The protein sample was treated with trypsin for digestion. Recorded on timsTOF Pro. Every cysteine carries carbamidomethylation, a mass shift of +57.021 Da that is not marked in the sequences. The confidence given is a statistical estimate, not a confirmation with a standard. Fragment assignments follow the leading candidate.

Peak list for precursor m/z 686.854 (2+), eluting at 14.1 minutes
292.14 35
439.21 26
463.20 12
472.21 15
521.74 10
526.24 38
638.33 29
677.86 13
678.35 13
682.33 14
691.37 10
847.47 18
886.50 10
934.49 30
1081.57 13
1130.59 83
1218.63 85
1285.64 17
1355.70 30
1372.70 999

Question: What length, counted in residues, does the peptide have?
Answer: The peptide has 13 residues.

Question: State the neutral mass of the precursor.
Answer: 1371.693 Da, found by subtracting 1.00728 from the m/z and multiplying the difference by 2.

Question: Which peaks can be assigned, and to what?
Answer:
m/z 292.14: b3
m/z 439.21: b4
m/z 463.20: b9-18^2+
m/z 472.21: b9^2+
m/z 521.74: b10^2+
m/z 526.24: b5
m/z 638.33: y12^2+
m/z 682.33: b7
m/z 691.37: y6
m/z 847.47: y8
m/z 934.49: y9
m/z 1081.57: y10
m/z 1218.63: y11
m/z 1372.70: parent

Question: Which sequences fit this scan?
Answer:
1. PGHFSGVCTVLAK (prob. 0.99)

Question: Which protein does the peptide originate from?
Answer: Pantothenate synthetase (panC, B2UND0), residues 125 to 137.

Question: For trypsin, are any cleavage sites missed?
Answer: No missed cleavages.